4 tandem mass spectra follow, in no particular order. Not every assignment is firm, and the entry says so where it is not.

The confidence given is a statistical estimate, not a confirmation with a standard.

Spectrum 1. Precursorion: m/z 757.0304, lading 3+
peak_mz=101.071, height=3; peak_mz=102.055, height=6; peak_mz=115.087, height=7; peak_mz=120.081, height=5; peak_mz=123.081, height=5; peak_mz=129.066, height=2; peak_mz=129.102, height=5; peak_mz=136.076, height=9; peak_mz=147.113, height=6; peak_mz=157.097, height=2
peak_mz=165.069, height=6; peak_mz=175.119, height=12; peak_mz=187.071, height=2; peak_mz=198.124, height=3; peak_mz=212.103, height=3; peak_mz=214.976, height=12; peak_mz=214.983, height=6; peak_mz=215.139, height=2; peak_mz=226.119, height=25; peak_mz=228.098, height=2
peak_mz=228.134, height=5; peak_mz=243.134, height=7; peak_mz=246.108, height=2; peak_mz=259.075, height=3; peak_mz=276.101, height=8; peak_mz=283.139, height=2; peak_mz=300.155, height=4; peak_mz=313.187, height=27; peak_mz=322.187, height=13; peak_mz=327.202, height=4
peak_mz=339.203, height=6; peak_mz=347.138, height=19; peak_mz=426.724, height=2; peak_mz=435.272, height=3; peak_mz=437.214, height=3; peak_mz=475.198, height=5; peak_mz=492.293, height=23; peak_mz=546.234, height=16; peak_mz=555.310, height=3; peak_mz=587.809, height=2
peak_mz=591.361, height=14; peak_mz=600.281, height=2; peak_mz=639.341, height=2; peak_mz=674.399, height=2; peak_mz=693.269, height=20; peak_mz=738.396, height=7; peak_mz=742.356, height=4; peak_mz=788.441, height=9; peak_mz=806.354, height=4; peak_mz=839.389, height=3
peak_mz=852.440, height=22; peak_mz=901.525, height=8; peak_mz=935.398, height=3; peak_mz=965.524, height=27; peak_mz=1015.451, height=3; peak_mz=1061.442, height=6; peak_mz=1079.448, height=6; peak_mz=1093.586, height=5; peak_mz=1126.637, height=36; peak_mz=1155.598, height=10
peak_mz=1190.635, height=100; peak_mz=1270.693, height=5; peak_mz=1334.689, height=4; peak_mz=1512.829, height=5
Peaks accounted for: 101.071 = immonium Q, 102.055 = immonium E, 120.081 = immonium F, 129.102 = internal VG-CO, 157.097 = internal VG, 175.119 = y1, 187.071 = internal EG, 198.124 = internal PQ-CO, 215.139 = internal LE-CO, 226.119 = internal PQ, 228.134 = internal LN, 243.134 = internal LE, 300.155 = internal LEG, 322.187 = y2, 339.203 = internal PQL, 426.724 = y7++, 435.272 = y3, 492.293 = y4, 591.361 = y5, 600.281 = internal PQLNM[Oxidation], 639.341 = y11++, 674.399 = y6-CH4SO, 693.269 = b6, 738.396 = y6, 788.441 = y7-CH4SO, 806.354 = b7, 852.440 = y7, 901.525 = y8-CH4SO, 935.398 = b8, 965.524 = y8, 1061.442 = b10-H2O, 1079.448 = b10, 1093.586 = y9, 1126.637 = y10-CH4SO, 1190.635 = y10, 1270.693 = y12-CH4SO, 1334.689 = y12
Peptide: MQAQAM[Dioxidation]LEGSPQLNM[Oxidation]VGLFR
Estimated probability: 0.65
Alternative assignments: M[Dioxidation]QAQAMLEGSPQLNM[Oxidation]VGLFR, probability 0.25
The site of the modification is ambiguous.

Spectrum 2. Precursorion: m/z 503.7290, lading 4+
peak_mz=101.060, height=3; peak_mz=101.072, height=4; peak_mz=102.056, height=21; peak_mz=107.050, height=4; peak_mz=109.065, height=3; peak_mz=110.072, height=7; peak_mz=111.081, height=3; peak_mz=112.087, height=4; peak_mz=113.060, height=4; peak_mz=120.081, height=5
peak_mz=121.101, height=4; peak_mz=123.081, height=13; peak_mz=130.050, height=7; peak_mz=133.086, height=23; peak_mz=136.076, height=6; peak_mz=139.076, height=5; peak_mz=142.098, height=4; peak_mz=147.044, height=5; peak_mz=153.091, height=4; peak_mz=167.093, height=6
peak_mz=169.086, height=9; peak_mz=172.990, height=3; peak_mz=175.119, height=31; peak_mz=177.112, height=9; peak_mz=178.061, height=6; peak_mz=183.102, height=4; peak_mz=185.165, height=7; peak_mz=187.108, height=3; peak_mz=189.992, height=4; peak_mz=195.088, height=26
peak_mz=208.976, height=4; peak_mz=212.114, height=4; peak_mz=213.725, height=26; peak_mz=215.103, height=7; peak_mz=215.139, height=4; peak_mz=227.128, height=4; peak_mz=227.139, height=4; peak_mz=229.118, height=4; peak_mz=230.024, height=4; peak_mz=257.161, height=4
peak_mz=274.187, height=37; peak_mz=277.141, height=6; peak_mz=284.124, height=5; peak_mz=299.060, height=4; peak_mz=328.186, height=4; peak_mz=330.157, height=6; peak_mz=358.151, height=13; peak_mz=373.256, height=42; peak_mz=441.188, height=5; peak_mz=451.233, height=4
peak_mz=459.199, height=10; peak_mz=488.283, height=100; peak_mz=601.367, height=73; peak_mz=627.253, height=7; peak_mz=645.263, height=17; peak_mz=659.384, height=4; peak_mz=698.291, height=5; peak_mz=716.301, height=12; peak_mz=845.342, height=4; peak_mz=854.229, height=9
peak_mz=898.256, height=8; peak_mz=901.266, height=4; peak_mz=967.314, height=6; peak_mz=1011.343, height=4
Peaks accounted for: 102.056 = immonium E, 110.072 = immonium H, 112.087 = immonium R-NH3, 136.076 = immonium Y, 167.093 = a2, 175.119 = y1, 187.108 = internal SV, 195.088 = b2, 215.103 = internal VD, 229.118 = internal LD, 257.161 = y2-NH3, 274.187 = y2, 328.186 = internal LVD, 330.157 = a3, 358.151 = b3, 373.256 = y3, 441.188 = b4-H2O, 459.199 = b4, 488.283 = y4, 601.367 = y5, 627.253 = b6-H2O, 645.263 = b6, 698.291 = b7-H2O, 716.301 = b7, 898.256 = b8, 1011.343 = b9
Peptide: GHYTEGAELVDSVLDVVR with an iron(III) ion in place of three protons (+52.911 Da); the site is not settled
Estimated probability: 0.90

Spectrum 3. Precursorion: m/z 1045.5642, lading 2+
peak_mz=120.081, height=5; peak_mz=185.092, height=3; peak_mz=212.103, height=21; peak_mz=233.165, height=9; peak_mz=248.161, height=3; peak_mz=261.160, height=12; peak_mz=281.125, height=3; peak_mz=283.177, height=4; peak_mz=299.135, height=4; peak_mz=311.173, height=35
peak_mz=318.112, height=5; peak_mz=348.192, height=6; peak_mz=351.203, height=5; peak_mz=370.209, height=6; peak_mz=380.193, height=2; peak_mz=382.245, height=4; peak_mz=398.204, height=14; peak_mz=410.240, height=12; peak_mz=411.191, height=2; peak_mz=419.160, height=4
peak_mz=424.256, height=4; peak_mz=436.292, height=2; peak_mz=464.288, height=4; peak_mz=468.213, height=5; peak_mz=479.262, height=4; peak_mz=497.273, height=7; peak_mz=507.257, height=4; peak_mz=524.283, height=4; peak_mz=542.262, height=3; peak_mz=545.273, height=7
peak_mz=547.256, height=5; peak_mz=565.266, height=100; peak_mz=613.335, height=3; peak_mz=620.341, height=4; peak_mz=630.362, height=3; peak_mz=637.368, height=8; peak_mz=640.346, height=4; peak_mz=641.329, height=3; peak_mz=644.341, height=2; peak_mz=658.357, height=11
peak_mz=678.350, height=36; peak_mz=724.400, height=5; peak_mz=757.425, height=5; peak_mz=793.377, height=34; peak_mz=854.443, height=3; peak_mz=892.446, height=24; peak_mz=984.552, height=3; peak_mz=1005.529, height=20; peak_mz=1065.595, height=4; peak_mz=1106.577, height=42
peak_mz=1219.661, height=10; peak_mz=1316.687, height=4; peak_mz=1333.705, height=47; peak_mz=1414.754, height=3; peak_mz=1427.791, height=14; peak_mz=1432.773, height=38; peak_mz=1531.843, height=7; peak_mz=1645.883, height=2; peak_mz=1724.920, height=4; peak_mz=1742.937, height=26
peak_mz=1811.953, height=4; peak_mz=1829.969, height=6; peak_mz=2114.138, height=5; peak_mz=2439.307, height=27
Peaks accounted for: 120.081 = immonium F, 185.092 = internal SP, 212.103 = internal PN, 233.165 = a2, 248.161 = y2, 261.160 = b2, 281.125 = internal SPN-H2O, 299.135 = internal SPN, 311.173 = internal PNV, 318.112 = internal PGM[Dioxidation], 348.192 = b3, 398.204 = internal SPNV, 410.240 = internal PNVV, 411.191 = y3, 419.160 = internal PGM[Dioxidation]T, 468.213 = y4, 524.283 = internal PNVVN, 542.262 = b5-NH3, 547.256 = y5-H2O, 565.266 = y5, 630.362 = a6, 637.368 = internal PNVVNL, 640.346 = b6-H2O, 641.329 = b6-NH3, 658.357 = b6, 678.350 = y6, 757.425 = b7, 793.377 = y7, 854.443 = b8-NH3, 892.446 = y8, 984.552 = b9, 1005.529 = y9, 1106.577 = y10, 1219.661 = y11, 1316.687 = y12-NH3, 1333.705 = y12, 1414.754 = y13-H2O, 1432.773 = y13, 1531.843 = y14, 1645.883 = y15, 1724.920 = y16-H2O, 1742.937 = y16, 1811.953 = y17-H2O, 1829.969 = y17
Peptide: IFSPNVVNLTLVDLPGM[Dioxidation]TK
Estimated probability: 0.90

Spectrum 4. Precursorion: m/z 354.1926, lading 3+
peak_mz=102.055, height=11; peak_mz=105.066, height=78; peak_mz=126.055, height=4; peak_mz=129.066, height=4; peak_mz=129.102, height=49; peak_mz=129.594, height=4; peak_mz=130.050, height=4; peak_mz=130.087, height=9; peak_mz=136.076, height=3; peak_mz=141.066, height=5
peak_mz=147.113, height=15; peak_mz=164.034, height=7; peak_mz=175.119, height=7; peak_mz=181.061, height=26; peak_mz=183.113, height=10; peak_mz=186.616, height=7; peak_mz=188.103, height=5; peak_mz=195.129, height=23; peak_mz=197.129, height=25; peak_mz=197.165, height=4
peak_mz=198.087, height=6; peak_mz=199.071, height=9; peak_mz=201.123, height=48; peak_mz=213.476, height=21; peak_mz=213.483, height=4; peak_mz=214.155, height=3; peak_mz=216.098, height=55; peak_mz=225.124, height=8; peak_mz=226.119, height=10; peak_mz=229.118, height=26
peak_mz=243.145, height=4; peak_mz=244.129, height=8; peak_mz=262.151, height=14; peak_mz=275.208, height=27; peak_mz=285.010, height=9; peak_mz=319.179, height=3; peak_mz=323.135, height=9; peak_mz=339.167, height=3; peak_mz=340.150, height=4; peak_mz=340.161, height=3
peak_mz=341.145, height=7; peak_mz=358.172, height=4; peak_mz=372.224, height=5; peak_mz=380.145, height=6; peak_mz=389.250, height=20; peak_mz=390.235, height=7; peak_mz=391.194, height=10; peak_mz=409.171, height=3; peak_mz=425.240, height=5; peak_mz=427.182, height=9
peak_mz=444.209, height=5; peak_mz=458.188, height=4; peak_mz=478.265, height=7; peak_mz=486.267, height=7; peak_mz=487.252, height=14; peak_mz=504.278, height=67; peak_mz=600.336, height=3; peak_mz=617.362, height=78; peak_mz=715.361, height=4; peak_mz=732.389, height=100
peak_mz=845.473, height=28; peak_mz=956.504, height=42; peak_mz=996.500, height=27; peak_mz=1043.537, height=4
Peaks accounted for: 129.102 = y1-H2O, 129.594 = y2-NH3++, 130.087 = y1-NH3, 147.113 = y1, 186.616 = y3-NH3++, 188.103 = a2, 195.129 = y3++, 198.087 = b2-H2O, 199.071 = b2-NH3, 201.123 = internal LD-CO, 216.098 = b2, 229.118 = internal LD, 243.145 = internal NK, 244.129 = y4-NH3++, 275.208 = y2, 358.172 = internal N[Deamidated]NK, 372.224 = y3-NH3, 389.250 = y3, 427.182 = b4-NH3, 444.209 = b4, 458.188 = internal DIN[Deamidated]N, 478.265 = y8-H2O++, 486.267 = y4-H2O, 487.252 = y4-NH3, 504.278 = y4, 600.336 = y5-NH3, 617.362 = y5, 715.361 = y6-NH3, 732.389 = y6, 845.473 = y7, 956.504 = y8-NH3
Peptide: SQLDIN[Deamidated]NKK
Estimated probability: 0.85
Alternative assignments: SQLDINN[Deamidated]KK, probability 0.15
The site of the modification is ambiguous.

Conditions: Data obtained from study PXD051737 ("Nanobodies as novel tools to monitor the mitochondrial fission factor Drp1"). organism=Homo sapiens. The peptides result from digestion with trypsin. The data come from Q Exactive HF. Note that fragments of known charge are reported as if singly charged.